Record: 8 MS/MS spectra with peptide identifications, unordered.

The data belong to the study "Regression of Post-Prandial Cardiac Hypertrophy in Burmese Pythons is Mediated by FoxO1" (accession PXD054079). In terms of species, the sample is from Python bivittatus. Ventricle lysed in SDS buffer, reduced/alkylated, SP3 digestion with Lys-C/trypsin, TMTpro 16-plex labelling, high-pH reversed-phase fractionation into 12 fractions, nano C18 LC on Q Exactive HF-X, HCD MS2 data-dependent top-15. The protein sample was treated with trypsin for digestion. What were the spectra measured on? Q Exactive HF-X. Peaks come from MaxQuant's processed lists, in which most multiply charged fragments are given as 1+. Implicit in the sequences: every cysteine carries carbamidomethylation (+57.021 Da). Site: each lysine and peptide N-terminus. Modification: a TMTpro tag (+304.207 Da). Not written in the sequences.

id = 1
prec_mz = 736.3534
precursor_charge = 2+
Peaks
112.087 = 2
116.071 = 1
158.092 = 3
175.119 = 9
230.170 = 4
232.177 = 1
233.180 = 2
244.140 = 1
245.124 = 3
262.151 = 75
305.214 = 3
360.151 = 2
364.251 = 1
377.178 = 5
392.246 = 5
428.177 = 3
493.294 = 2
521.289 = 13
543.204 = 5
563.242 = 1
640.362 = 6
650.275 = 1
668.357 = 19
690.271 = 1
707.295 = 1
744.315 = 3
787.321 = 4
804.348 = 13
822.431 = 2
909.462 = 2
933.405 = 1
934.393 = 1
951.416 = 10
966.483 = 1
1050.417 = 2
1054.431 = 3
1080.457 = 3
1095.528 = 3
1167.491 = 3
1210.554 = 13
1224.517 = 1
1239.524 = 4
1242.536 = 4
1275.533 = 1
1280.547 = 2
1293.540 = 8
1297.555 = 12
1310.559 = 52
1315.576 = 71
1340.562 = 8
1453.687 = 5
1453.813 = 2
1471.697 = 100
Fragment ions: [(112.09, "imm R-NH3"), (158.09, "y1-NH3"), (175.12, "y1"), (244.14, "y2-H2O"), (245.12, "y2-NH3"), (262.15, "y2"), (305.21, "tag ion"), (360.15, "y3-NH3"), (364.25, "a1"), (377.18, "y3"), (392.25, "b1"), (428.18, "internal PGSGE"), (493.29, "a2"), (521.29, "b2"), (543.20, "internal PGSGED"), (563.24, "y5"), (640.36, "a3"), (650.28, "y6"), (668.36, "b3"), (690.27, "y7-NH3"), (707.30, "y7"), (787.32, "y8-NH3"), (804.35, "y8"), (822.43, "b5"), (909.46, "b6"), (933.41, "y9-H2O"), (934.39, "y9-NH3"), (951.42, "y9"), (966.48, "b7"), (1080.46, "y10"), (1095.53, "b8"), (1210.55, "b9"), (1471.70, "precursor")]
Best hit: SEFPGSGEDSR
P(correct): 0.99
Alternatives: none found
Modifications: only the fixed ones; Protein's organism: Python bivittatus; Order not fixed by the main ion series: none

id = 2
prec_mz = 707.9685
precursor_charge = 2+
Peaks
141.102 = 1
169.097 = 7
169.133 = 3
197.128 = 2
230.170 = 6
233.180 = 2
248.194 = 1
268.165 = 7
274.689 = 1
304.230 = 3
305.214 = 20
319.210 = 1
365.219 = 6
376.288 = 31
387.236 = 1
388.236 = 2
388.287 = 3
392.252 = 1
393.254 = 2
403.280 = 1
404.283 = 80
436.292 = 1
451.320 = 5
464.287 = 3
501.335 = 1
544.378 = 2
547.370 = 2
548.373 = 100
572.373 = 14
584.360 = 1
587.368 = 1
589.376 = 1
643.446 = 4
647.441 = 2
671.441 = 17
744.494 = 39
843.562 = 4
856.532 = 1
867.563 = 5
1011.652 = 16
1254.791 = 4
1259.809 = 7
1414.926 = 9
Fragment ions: [(141.10, "internal PA-CO"), (169.10, "internal PA"), (169.13, "internal VP-CO"), (197.13, "internal VP"), (268.17, "internal PAV"), (305.21, "tag ion"), (365.22, "internal PAVP"), (376.29, "a1"), (393.25, "internal VPVP"), (404.28, "b1"), (451.32, "y1"), (464.29, "internal PAVPV"), (501.34, "b2"), (544.38, "a3"), (548.37, "y2"), (572.37, "b3"), (643.45, "a4"), (647.44, "y3"), (671.44, "b4"), (744.49, "y4"), (843.56, "y5"), (867.56, "b6"), (1011.65, "y7"), (1414.93, "precursor")]
Best hit: VPAVPVPK
P(correct): 0.99
Alternatives: none found
Modifications: only the fixed ones; Protein's organism: Python bivittatus; Order not fixed by the main ion series: none

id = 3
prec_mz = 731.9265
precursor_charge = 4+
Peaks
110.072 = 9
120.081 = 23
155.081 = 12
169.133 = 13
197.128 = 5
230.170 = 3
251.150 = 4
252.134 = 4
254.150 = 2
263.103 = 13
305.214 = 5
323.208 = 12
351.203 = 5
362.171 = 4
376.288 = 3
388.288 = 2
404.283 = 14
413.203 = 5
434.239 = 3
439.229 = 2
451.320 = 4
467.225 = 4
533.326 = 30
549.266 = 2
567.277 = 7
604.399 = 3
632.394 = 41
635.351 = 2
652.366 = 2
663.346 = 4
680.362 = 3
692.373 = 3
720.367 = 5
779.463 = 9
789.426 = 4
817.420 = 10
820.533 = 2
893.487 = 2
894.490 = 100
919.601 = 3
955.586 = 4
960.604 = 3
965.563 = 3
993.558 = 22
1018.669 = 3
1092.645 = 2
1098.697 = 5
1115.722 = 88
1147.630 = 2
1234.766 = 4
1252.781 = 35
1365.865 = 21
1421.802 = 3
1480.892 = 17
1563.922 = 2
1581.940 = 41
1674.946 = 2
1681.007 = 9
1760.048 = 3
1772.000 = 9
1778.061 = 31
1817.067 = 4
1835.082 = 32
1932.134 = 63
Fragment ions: [(110.07, "imm H"), (120.08, "imm F"), (155.08, "internal PG"), (169.13, "internal VP-CO"), (197.13, "internal VP"), (251.15, "internal LH"), (252.13, "internal PGP"), (254.15, "internal VPG"), (263.10, "internal FD"), (305.21, "tag ion"), (351.20, "internal VPGP"), (362.17, "internal VFD"), (376.29, "a1"), (404.28, "b1"), (413.20, "internal PVTD"), (451.32, "y1"), (467.23, "internal TDLH"), (533.33, "b2"), (567.28, "internal PGPVTD"), (604.40, "a3"), (632.39, "b3"), (663.35, "internal PVTDLH"), (779.46, "b4"), (820.53, "y4"), (894.49, "b5"), (919.60, "y5"), (965.56, "a6"), (993.56, "b6"), (1018.67, "y6"), (1098.70, "y7-NH3"), (1115.72, "y7"), (1147.63, "b8"), (1252.78, "y8"), (1365.87, "y9"), (1480.89, "y10"), (1563.92, "y11-H2O"), (1581.94, "y11"), (1681.01, "y12"), (1760.05, "y13-H2O"), (1778.06, "y13"), (1817.07, "y14-H2O"), (1835.08, "y14"), (1932.13, "y15")]
Best hit: VEVFDVPGPVTDLHPVVVNRK
P(correct): 0.99
Alternatives: none found
Modifications: only the fixed ones; Protein's organism: Python bivittatus; Order not fixed by the main ion series: V18-R20

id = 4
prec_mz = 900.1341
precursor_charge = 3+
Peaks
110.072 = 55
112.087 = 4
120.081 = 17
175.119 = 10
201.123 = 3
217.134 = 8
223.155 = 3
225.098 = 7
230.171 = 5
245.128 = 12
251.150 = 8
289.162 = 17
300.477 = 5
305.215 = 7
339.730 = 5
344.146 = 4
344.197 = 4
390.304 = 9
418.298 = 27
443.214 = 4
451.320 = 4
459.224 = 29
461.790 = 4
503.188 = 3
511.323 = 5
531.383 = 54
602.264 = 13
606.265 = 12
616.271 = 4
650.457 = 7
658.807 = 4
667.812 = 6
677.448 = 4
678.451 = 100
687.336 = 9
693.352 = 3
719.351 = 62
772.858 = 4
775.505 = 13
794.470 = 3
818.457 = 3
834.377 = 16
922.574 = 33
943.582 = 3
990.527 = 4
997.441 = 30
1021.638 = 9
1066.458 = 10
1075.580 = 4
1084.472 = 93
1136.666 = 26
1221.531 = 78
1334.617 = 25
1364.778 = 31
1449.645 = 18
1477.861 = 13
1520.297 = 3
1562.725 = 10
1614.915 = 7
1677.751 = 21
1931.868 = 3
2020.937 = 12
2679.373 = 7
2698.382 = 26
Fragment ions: [(110.07, "imm H"), (112.09, "imm R-NH3"), (120.08, "imm F"), (175.12, "y1"), (217.13, "internal FP-CO"), (223.16, "internal LH-CO"), (225.10, "internal HS"), (245.13, "internal FP"), (251.15, "internal LH"), (289.16, "y2"), (305.22, "tag ion"), (344.15, "internal DLD"), (344.20, "internal PFV"), (390.30, "a1"), (418.30, "b1"), (443.21, "internal VDLD"), (459.22, "internal PFVD"), (503.19, "internal HSYD"), (531.38, "b2"), (602.26, "y10-H2O++"), (606.27, "y5"), (650.46, "a3"), (658.81, "y11-H2O++"), (667.81, "y11++"), (678.45, "b3"), (687.34, "internal PFVDLD"), (719.35, "y6"), (772.86, "y13-H2O++"), (775.51, "b4"), (834.38, "y7"), (922.57, "b5"), (990.53, "b14++"), (997.44, "y8"), (1021.64, "b6"), (1066.46, "y9-H2O"), (1075.58, "b16++"), (1084.47, "y9"), (1136.67, "b7"), (1221.53, "y10"), (1334.62, "y11"), (1364.78, "b9"), (1449.65, "y12"), (1477.86, "b10"), (1562.73, "y13"), (1614.92, "b11"), (1677.75, "y14"), (2020.94, "y17"), (2698.38, "precursor")]
Best hit: LIFPFVDLDLHSYDLGMENR
P(correct): 0.99
Alternatives: none found
Modifications: only the fixed ones; Protein's organism: Python bivittatus; Order not fixed by the main ion series: M17-E18

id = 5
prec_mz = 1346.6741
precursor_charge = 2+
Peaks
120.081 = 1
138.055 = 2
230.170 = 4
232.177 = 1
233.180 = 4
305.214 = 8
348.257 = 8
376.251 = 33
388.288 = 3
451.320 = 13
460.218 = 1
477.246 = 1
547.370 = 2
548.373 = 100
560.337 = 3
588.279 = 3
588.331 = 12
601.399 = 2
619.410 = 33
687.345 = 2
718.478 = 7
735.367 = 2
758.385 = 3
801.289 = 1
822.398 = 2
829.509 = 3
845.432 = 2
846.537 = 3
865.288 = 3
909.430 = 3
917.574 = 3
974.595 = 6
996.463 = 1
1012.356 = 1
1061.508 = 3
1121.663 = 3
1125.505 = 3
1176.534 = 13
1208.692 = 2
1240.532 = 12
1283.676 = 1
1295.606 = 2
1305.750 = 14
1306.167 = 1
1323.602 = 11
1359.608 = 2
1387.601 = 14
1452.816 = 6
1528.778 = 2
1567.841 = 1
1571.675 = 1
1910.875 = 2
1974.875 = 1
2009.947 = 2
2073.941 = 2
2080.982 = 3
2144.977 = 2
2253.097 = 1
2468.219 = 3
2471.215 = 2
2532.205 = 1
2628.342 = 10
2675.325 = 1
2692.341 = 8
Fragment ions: [(120.08, "imm F"), (305.21, "tag ion"), (348.26, "a1"), (376.25, "b1"), (451.32, "y1"), (460.22, "internal PSFGA"), (548.37, "y2"), (560.34, "a3"), (588.28, "internal PSFGAQ"), (588.33, "b3"), (601.40, "y3-H2O"), (619.41, "y3"), (718.48, "y4"), (735.37, "b4"), (822.40, "b5"), (829.51, "y5-NH3"), (845.43, "b6-CH4SO"), (846.54, "y5"), (909.43, "b6"), (917.57, "y6"), (974.60, "y7"), (996.46, "b7"), (1061.51, "b8-CH4SO"), (1121.66, "y8"), (1125.51, "b8"), (1176.53, "b9-CH4SO"), (1208.69, "y9"), (1240.53, "b9"), (1305.75, "y10"), (1323.60, "b10-CH4SO"), (1359.61, "a10"), (1387.60, "b10"), (1452.82, "y11"), (1567.84, "y12"), (1571.68, "b12"), (1910.88, "b16-CH4SO"), (1974.88, "b16"), (2009.95, "b17-CH4SO"), (2073.94, "b17"), (2080.98, "b18-CH4SO"), (2144.98, "b18"), (2253.10, "y19-CH4SO"), (2692.34, "precursor")]
Best hit: APDM(ox)SSSEDFPSFGAQVAPK
P(correct): 0.99
Alternatives: none found
Modifications: oxidation on M4; Protein's organism: Python bivittatus; Order not fixed by the main ion series: P2-D3

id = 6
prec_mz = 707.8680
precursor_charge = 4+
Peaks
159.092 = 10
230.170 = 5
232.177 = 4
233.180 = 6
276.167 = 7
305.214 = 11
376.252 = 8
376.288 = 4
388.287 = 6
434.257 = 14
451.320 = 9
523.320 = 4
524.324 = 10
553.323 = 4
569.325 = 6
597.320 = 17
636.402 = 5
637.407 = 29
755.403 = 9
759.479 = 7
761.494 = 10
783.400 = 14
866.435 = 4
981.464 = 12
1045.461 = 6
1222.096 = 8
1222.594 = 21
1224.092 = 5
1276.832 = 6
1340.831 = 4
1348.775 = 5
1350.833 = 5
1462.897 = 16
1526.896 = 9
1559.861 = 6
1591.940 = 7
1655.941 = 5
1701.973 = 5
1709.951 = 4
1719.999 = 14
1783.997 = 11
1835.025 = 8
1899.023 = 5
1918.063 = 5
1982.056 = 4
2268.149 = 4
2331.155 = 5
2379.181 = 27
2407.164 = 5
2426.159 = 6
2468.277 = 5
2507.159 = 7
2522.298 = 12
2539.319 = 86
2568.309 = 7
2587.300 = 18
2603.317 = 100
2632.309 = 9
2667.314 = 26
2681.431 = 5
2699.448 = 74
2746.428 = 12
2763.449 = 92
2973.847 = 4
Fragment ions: [(159.09, "imm W"), (305.21, "tag ion"), (434.26, "b1"), (451.32, "y1"), (569.33, "a2"), (597.32, "b2"), (755.40, "a3"), (761.49, "y4"), (783.40, "b3"), (866.44, "b4-CH4SO"), (981.46, "b5-CH4SO"), (1045.46, "b5"), (1276.83, "y6-CH4SO"), (1340.83, "y6"), (1462.90, "y8-CH4SO"), (1526.90, "y8"), (1591.94, "y9-CH4SO"), (1655.94, "y9"), (1720.00, "y10-CH4SO"), (1784.00, "y10"), (1835.03, "y11-CH4SO"), (1899.02, "y11"), (1982.06, "y12-CH4SO")]
Best hit: EYWM(ox)DQEGEM(ox)KPGRK
P(correct): 0.90
Alternatives: none found
Modifications: oxidation on M4 and oxidation on M10; Protein's organism: Python bivittatus; Order not fixed by the main ion series: G8-E9, M10-K11, P12-R14

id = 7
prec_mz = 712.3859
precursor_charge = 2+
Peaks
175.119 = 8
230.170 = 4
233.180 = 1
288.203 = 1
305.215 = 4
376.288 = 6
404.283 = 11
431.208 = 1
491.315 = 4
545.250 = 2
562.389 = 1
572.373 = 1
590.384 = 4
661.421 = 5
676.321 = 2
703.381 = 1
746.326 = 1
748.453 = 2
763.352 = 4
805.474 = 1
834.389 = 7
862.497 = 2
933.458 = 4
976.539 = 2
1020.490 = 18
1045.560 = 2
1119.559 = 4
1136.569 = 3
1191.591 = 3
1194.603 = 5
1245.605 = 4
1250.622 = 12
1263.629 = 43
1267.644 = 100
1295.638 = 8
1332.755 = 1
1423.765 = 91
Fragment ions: [(175.12, "y1"), (288.20, "y2"), (305.22, "tag ion"), (376.29, "a1"), (404.28, "b1"), (431.21, "y3-NH3"), (491.32, "b2"), (545.25, "y4-NH3"), (562.39, "a3"), (572.37, "b3-H2O"), (590.38, "b3"), (661.42, "b4"), (676.32, "y6"), (703.38, "precursor-H2O++"), (746.33, "y7-NH3"), (748.45, "b5"), (763.35, "y7"), (805.47, "b6"), (834.39, "y8"), (862.50, "b7"), (933.46, "y9"), (976.54, "b8"), (1020.49, "y10"), (1136.57, "b9"), (1423.77, "precursor")]
Best hit: VSVASGGNCIR
P(correct): 0.99
Alternatives: none found
Modifications: only the fixed ones; Protein's organism: Python bivittatus; Order not fixed by the main ion series: none

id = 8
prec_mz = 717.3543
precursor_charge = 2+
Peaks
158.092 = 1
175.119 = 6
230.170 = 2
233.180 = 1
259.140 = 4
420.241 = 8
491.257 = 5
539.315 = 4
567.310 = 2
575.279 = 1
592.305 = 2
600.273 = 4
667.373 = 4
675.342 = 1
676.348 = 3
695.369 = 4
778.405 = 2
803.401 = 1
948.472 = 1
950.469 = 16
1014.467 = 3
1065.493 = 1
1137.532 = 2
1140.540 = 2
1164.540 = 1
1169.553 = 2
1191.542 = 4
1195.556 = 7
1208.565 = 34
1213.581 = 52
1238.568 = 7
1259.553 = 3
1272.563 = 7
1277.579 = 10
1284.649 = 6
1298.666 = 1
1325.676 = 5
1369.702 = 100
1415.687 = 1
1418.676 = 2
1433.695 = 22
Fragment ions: [(158.09, "y1-NH3"), (175.12, "y1"), (259.14, "y2-NH3"), (420.24, "b1"), (491.26, "y4"), (539.32, "a2"), (567.31, "b2"), (575.28, "y5-NH3"), (592.31, "y5"), (667.37, "a3"), (675.34, "y6-CH4SO"), (695.37, "b3"), (778.41, "b4-CH4SO"), (803.40, "y7-CH4SO"), (950.47, "y8-CH4SO"), (1014.47, "y8"), (1140.54, "b7-H2O"), (1433.70, "precursor")]
Best hit: DFQM(ox)TSQTR
P(correct): 0.90
Alternatives: none found
Modifications: oxidation on M4; Protein's organism: Python bivittatus; Order not fixed by the main ion series: S6-T8